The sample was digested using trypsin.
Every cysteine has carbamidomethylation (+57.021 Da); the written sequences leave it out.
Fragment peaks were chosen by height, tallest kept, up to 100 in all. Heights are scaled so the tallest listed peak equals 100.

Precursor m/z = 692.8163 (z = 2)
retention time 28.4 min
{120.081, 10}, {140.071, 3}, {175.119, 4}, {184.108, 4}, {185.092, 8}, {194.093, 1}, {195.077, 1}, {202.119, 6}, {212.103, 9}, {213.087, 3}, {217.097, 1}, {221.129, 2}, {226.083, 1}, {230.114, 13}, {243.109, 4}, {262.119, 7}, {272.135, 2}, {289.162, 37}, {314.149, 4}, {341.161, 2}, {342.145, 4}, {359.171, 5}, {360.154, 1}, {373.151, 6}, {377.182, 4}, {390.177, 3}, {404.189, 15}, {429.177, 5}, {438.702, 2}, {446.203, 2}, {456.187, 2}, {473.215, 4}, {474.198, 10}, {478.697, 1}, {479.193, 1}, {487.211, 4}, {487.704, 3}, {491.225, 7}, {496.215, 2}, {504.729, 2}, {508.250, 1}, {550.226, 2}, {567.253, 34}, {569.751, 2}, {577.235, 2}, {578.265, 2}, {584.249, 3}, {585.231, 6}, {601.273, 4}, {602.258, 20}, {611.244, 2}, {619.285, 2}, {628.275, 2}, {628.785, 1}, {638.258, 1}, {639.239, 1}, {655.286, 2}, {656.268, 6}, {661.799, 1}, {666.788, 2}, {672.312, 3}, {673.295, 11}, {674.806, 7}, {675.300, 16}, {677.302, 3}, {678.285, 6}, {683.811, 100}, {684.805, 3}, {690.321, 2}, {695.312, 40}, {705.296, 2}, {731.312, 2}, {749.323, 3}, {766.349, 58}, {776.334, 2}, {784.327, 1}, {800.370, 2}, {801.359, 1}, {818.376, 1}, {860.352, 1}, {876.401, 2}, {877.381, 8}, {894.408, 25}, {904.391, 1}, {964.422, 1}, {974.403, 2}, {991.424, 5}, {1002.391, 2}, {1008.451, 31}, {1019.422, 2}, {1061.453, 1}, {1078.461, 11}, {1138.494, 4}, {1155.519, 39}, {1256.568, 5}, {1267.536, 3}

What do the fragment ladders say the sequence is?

The 2+ precursor at m/z 692.8163 corresponds to a neutral mass of 1383.618 Da.

The y series goes from the C-terminus, and its starting value is water plus a proton (19.018):
y1 175.119: +156.101 = R
y2 289.162: +114.043 = N
y3 404.189: +115.027 = D
y4 567.253: +163.064 = Y
y5 695.312: +128.059 = Q
y6 766.349: +71.037 = A
y7 894.408: +128.059 = Q
y8 1008.451: +114.043 = N
y9 1155.519: +147.068 = F
y10 1256.568: +101.049 = T
Beyond the last y ion, up to the whole peptide (MH+): 128.06 = Q

Take a proton (1.007) as the start and read the b series from the N-terminus:
b2 230.114: +229.107 = a gap that may be Q + T (this step gives no order)
b3 377.182: +147.068 = F
b4 491.225: +114.043 = N
b5 619.285: +128.060 = Q
b6 690.321: +71.036 = A
b7 818.376: +128.055 = Q

The spectrum matches QTFNQAQYDNR, whose calculated mass is 1383.617 Da.

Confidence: 0.99
Labelled peaks:
| m/z | ion |
|---|---|
| 120.081 | immonium F |
| 175.119 | y1 |
| 202.119 | a2 |
| 212.103 | b2-H2O |
| 213.087 | b2-NH3 |
| 230.114 | b2 |
| 243.109 | internal NQ |
| 262.119 | internal FN |
| 272.135 | y2-NH3 |
| 289.162 | y2 |
| 314.149 | internal NQA |
| 359.171 | b3-H2O |
| 360.154 | b3-NH3 |
| 377.182 | b3 |
| 390.177 | internal FNQ |
| 404.189 | y3 |
| 438.702 | y7-H2O^2 |
| 473.215 | b4-H2O |
| 474.198 | b4-NH3 |
| 491.225 | b4 |
| 496.215 | y8-NH3^2 |
| 504.729 | y8^2 |
| 550.226 | y4-NH3 |
| 567.253 | y4 |
| 569.751 | y9-NH3^2 |
| 578.265 | y9^2 |
| 601.273 | b5-H2O |
| 602.258 | b5-NH3 |
| 619.285 | b5 |
| 628.785 | y10^2 |
| 672.312 | b6-H2O |
| 673.295 | b6-NH3 |
| 677.302 | y5-H2O |
| 678.285 | y5-NH3 |
| 683.811 | prec-H2O^2 |
| 690.321 | b6 |
| 695.312 | y5 |
| 749.323 | y6-NH3 |
| 766.349 | y6 |
| 800.370 | b7-H2O |
| 801.359 | b7-NH3 |
| 818.376 | b7 |
| 876.401 | y7-H2O |
| 877.381 | y7-NH3 |
| 894.408 | y7 |
| 964.422 | b8-NH3 |
| 991.424 | y8-NH3 |
| 1008.451 | y8 |
| 1078.461 | b9-H2O |
| 1138.494 | y9-NH3 |
| 1155.519 | y9 |
| 1256.568 | y10 |